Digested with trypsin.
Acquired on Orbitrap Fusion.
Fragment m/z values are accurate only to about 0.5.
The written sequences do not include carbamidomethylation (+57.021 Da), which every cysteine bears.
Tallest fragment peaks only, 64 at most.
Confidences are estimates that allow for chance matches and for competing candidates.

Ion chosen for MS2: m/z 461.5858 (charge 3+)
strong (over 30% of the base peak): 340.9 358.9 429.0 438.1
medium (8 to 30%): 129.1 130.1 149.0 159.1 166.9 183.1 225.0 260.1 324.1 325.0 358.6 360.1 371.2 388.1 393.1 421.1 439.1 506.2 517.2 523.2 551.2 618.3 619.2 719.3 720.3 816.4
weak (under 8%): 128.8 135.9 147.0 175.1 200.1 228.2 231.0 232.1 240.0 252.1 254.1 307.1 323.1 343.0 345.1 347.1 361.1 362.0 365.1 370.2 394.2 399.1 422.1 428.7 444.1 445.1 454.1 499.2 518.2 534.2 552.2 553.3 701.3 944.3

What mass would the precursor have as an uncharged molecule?
1381.736 Da, the result of (m/z minus 1.00728) times 3.

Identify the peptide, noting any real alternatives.
WHNLLTTEQLK
Probability: 99%
Also possible: none close

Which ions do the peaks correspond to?
m/z 438.1: b3
m/z 324.1: b2
m/z 551.2: b4
m/z 719.3: y6
m/z 159.1: imm(W)
m/z 517.2: y4
m/z 618.3: y5
m/z 439.1: b3 M+1
m/z 720.3: y6 M+1
m/z 388.1: y3
m/z 260.1: y2
m/z 371.2: y3-NH3
m/z 523.2: a4
m/z 421.1: b3-NH3
m/z 499.2: y4-H2O
m/z 534.2: b4-NH3
m/z 147.0: y1
m/z 552.2: b4 M+1
m/z 701.3: y6-H2O
m/z 370.2: y3-H2O
m/z 518.2: y4 M+1

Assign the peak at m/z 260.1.
m/z 260.1 is y2: the last 2 residues (LK), charge 1+.

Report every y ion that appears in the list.
y1, y2, y3, y4, y5 and y6.

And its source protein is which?
Sulfotransferase (Tery_2110, Q113H8), residues 254 to 264.

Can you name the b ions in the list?
b2, b3 and b4.